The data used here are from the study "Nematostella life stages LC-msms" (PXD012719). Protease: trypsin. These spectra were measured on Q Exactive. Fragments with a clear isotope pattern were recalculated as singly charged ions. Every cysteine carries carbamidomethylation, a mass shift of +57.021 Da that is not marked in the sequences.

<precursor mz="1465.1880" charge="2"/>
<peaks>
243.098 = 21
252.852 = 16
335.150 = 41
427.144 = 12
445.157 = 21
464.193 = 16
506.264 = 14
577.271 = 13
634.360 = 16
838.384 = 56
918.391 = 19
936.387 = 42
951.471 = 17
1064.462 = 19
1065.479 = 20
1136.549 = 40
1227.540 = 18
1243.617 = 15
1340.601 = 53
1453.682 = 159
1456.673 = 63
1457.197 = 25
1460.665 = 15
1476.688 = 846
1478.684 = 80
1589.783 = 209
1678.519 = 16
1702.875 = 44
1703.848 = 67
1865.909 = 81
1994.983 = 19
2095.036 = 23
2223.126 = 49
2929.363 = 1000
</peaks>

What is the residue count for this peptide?
Residues: 24.

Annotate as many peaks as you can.
243.098 = b2, 335.150 = y2, 427.144 = b4-18, 445.157 = b4, 464.193 = y3, 506.264 = int. TQYI, 577.271 = y4, 838.384 = y6, 918.391 = b8-18, 936.387 = b8, 951.471 = y7, 1064.462 = b9, 1136.549 = y9, 1227.540 = b10, 1340.601 = b11, 1453.682 = b12, 1456.673 = prec-17^2, 1476.688 = y12, 1589.783 = y13, 1702.875 = y14, 1865.909 = y15, 2095.036 = y17, 2223.126 = y18, 2929.363 = prec

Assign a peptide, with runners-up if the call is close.
(ac)-AESDFDKTQYIIPNEANINFLECR
Certainty: 0.99

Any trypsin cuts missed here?
Yes: after K7 (1 in all).